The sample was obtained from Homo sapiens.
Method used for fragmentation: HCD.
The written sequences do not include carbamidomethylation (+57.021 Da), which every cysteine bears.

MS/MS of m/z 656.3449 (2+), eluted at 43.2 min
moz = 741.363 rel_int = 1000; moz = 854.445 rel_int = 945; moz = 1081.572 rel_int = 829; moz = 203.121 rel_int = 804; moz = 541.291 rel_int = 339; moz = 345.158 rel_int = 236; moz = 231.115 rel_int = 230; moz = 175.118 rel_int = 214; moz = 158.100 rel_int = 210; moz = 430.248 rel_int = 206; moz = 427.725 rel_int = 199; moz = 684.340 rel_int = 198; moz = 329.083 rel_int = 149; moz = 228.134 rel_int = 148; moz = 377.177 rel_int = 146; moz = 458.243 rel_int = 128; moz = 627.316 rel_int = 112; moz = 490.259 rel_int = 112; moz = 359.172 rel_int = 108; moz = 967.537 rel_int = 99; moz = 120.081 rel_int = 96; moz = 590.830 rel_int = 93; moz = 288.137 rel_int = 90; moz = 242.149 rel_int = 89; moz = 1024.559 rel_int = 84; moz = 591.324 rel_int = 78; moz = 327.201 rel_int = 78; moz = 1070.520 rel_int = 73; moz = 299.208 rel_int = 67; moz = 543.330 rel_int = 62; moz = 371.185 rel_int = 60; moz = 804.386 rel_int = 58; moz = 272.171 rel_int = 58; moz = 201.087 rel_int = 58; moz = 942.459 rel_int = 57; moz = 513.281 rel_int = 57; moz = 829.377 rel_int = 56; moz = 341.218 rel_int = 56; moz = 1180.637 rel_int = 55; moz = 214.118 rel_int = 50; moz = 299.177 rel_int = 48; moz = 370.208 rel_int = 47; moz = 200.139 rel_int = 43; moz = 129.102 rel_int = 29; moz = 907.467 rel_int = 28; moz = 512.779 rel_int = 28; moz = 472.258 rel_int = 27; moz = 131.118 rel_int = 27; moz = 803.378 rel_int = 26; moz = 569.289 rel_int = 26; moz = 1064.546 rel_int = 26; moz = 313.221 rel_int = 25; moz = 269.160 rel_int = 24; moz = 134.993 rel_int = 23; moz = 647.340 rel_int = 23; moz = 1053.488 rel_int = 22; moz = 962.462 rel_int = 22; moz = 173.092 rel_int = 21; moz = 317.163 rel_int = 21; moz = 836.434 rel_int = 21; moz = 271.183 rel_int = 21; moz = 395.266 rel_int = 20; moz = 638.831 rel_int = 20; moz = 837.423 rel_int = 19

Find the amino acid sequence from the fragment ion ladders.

For the precursor at m/z 656.3449 in charge state 2+, the neutral mass is 1310.675 Da.

Reading the y ions from the C-terminus, with water plus a proton (19.018) as the start:
y1 175.118: +156.100 = R
y3 377.177: +202.059 = a mass that would fit A + M, or D + S
y4 490.259: +113.082 = L/I
y5 627.316: +137.057 = H
y6 684.340: +57.024 = G
y7 741.363: +57.023 = G
y8 854.445: +113.082 = L/I
y9 967.537: +113.092 = L/I
y10 1024.559: +57.022 = G
y11 1081.572: +57.013 = G
y12 1180.637: +99.065 = V
Intact peptide (MH+) less the final y ion: 131.05 = M

b series (read from the N-terminus; start 1.007, a proton):
b2 231.115: +230.108 = a mass that would fit E + T, or M + V
b3 288.137: +57.022 = G
b4 345.158: +57.021 = G
b5 458.243: +113.085 = L/I

Result: MVGGLLGGHL[202.059]R, incomplete where a mass is shown. L is written for L/I.

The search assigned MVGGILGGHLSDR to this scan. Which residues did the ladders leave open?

The gap of 202.059 is SD, calculated 202.059.
Its calculated mass is 1310.677 Da, and the precursor gives 1310.675.

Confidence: almost certain, 99%
Marked peaks: 175.118 y1, 203.121 a2, 214.118 internal-VGG, 228.134 internal-GGI, 231.115 b2, 288.137 b3, 317.163 a4, 327.201 internal-VGGI, 341.218 internal-GGIL, 345.158 b4, 371.185 y7 2+, 377.177 y3, 427.725 y8 2+, 430.248 a5, 458.243 b5, 490.259 y4, 512.779 y10 2+, 541.291 y11 2+, 569.289 b12 2+, 590.830 y12 2+, 627.316 y5, 647.340 precursor-H2O 2+, 684.340 y6, 741.363 y7, 836.434 y8-H2O, 837.423 y8-NH3, 854.445 y8, 967.537 y9, 1024.559 y10, 1064.546 y11-NH3, 1081.572 y11, 1180.637 y12